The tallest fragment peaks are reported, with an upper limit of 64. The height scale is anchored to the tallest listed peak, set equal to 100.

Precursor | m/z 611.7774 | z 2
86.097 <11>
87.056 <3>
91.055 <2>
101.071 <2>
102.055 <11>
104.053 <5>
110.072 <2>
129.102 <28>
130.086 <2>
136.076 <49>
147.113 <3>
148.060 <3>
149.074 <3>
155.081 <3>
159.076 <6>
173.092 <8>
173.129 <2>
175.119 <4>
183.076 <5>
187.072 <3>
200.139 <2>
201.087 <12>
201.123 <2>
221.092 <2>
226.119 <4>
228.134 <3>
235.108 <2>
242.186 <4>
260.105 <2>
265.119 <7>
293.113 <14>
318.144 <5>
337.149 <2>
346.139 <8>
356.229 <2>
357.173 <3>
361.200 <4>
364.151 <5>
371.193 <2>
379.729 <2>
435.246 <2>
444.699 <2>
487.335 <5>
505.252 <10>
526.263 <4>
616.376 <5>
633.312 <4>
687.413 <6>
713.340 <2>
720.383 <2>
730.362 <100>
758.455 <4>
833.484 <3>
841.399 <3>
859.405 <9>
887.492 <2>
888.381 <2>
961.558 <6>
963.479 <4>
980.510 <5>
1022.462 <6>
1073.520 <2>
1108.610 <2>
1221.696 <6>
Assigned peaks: 175.119 y1, 361.200 y2, 505.252 y4, 633.312 y5, 730.362 y6, 859.405 y7, 1022.462 y8, 201.087 b2, 364.151 b3, 713.340 y6-NH3, 357.173 y6-NH3^2, 841.399 y7-H2O, 183.076 b2-H2O, 346.139 b3-H2O, 102.055 a1, 173.092 a2, 226.119 internal-PQ, 235.108 internal-AY, 265.119 internal-YE-CO, 293.113 internal-YE, 101.071 Q immonium, 136.076 Y immonium
Interpretation: EAYEPQGSWR [99%]
PTMs: none
Chemical formula: C54H75N15O18
Theoretical neutral mass: 1221.5415 Da
Precursor error: -1.0 ppm
Share of listed intensity explained: 62%
From protein: Multifunctional fusion protein (NEMVEDRAFT_v1g186547, A7S7A5)
Protein positions: 539-548
Protein's organism: Nematostella vectensis
Order taken from the database: E1-A2, G7-S8

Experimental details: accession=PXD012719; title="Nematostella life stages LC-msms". This one is from Nematostella vectensis. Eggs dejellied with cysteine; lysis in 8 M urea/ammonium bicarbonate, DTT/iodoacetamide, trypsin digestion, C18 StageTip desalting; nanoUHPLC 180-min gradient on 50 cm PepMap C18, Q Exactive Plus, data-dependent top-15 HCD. Protease: trypsin. Note that fragments of known charge are reported as if singly charged.